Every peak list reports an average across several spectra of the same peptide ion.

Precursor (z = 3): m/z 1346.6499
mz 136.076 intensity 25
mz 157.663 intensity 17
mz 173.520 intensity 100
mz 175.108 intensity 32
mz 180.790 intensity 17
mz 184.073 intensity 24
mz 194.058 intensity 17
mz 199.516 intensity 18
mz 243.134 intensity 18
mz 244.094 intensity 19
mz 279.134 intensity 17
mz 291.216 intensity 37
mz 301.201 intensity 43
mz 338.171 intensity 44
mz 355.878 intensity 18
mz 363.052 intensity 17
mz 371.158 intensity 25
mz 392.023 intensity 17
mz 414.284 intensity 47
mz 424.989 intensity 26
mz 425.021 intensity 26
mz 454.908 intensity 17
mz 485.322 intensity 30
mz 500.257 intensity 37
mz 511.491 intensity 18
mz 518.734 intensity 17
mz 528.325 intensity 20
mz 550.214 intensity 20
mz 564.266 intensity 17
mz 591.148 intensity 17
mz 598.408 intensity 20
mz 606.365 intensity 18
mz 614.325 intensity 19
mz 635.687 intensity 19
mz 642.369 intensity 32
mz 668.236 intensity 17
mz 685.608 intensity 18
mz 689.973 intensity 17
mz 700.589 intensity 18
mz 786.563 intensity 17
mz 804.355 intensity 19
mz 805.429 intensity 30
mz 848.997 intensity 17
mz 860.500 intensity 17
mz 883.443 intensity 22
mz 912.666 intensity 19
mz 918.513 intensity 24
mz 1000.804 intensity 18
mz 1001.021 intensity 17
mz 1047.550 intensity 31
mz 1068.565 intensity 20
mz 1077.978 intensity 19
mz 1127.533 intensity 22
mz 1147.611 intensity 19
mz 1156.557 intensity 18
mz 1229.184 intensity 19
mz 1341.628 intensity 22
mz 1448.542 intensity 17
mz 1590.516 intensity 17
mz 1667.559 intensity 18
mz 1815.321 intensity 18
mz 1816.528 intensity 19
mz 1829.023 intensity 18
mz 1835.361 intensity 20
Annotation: b3 at 414.284, b2 at 301.201, y4-64 at 500.257, b5 at 642.369, b8 at 1047.550, b6 at 805.429, Y immonium at 136.076, b7 at 918.513, b4 at 528.325, y8^2+ at 614.325, y4 at 564.266
Best hit: (+144.10)-GVINNYLESVELEIDEFQEAMNEYK(+144.10)IDQM(+15.99)NR
Chance of being right: 0.85
PTMs: an iTRAQ 4-plex tag on the N-terminus, an iTRAQ 4-plex tag on K25 and oxidation on M29
Theoretical neutral mass: 4036.9278 Da
Bond coverage: 9 of 30
Stretches of unproven order: G1-V2, S9-E23, Y24-D27, Q28-R31

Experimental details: This sample is of Plasmodium falciparum origin. Fragment ions were generated by HCD.